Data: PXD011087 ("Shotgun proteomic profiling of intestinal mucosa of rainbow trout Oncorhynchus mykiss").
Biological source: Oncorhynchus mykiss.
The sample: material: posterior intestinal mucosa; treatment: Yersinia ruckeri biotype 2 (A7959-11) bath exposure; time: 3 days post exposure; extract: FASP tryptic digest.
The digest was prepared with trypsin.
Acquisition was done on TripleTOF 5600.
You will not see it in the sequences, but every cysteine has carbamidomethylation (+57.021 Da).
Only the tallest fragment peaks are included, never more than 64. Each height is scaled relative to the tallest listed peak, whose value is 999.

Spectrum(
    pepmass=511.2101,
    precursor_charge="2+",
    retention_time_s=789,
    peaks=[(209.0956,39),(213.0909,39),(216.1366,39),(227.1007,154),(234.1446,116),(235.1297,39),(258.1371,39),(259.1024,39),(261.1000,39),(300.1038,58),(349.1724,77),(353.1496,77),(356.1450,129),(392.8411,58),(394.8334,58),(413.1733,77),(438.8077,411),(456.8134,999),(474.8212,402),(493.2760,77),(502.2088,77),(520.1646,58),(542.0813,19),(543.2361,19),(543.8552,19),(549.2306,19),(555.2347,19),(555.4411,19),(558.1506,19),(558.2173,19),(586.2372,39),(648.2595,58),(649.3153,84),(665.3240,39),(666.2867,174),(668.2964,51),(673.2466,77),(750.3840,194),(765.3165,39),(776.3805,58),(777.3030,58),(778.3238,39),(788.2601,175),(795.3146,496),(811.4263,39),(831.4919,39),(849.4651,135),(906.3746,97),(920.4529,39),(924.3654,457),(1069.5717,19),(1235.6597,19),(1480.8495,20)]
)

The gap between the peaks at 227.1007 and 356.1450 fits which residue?
Spacing 129.0443 -> glutamate (E), residue mass 129.0426.

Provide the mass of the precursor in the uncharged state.
Result 1020.406 Da; calc: (m/z − 1.00728) × 2.

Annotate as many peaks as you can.
y_2 +SK at 234.1446; y_3 +D at 349.1724; y_6 +GME at 666.2867; y_7 +E at 795.3146; y_8 +E at 924.3654; b_2 +PE at 227.1007; b_3 +E at 356.1450; b_4 +G at 413.1733; b_6 +ME at 673.2466; y_2-H2O at 216.1366; y_6-H2O at 648.2595; y_7-H2O at 777.3030; b_2-H2O at 209.0956; precursor-H2O++ at 502.2088

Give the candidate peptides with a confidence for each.
PEEGMEDSK
Confidence: 99%

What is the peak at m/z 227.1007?
You are looking at b_2 at m/z 227.1007, which corresponds to the first 2 residues (PE), charge 1+.